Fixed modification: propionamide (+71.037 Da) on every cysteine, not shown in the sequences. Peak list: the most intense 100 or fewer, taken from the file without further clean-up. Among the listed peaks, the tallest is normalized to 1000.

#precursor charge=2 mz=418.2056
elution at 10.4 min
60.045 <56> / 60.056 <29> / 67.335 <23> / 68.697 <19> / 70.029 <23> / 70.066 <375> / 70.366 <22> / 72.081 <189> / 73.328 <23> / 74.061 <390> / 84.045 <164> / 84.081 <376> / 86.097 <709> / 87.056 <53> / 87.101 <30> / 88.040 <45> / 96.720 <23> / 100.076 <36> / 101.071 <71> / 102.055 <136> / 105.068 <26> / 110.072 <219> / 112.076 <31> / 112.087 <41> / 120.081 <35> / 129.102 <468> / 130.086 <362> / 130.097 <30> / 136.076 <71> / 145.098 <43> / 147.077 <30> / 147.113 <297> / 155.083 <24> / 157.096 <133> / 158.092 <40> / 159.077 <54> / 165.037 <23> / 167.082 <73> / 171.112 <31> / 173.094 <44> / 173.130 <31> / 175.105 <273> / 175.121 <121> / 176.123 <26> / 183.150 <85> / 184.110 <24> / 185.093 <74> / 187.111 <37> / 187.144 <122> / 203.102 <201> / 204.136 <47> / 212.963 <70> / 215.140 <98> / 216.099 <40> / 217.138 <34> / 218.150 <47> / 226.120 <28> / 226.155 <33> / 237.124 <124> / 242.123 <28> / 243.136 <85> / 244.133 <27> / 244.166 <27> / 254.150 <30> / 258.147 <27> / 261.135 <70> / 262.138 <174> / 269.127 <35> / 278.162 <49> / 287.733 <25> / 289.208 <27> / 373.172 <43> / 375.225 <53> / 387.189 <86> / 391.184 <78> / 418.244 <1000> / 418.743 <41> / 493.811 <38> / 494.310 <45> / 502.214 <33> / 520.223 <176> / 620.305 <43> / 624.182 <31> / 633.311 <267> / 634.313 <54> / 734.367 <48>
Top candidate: TTIEEDK
ID confidence: secure, 99%
Modifications: none; Elemental formula: C34H58N8O16; Share of listed intensity explained: 52%; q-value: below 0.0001; Protein match: protein-histidine N-methyltransferase (SETD3, F6R2J7); Protein positions: 450-456; Measured neutral mass: 834.397 Da
Peaks accounted for:
| m/z | ion |
|---|---|
| 147.113 | y1 |
| 262.138 | y2 |
| 391.184 | y3 |
| 520.223 | y4 |
| 633.311 | y5 |
| 734.367 | y6 |
| 203.102 | b2 |
| 129.102 | y1-H2O |
| 130.086 | y1-NH3 |
| 244.133 | y2-H2O |
| 373.172 | y3-H2O |
| 502.214 | y4-H2O |
| 185.093 | b2-H2O |
| 74.061 | a1 |
| 175.105 | a2 |
| 187.144 | internal TI-CO |
| 215.140 | internal TI |
| 243.136 | internal IE |
| 84.045 | imm. E-H2O |
| 84.081 | imm. K-NH3 |
| 86.097 | imm. L/I |
| 88.040 | imm. D |
| 102.055 | imm. E |
| 87.101 | imm. L/I iso1 |
| 634.313 | y5 iso1 |

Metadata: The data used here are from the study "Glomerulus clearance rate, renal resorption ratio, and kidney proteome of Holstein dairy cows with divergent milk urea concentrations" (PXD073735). Taxon: Bos taurus. Sample details: strain: German Holstein; material: kidney cortex and medulla; medium: total mixed ration, 15% crude protein. The sample was digested using trypsin. The measurements were made on Q Exactive HF.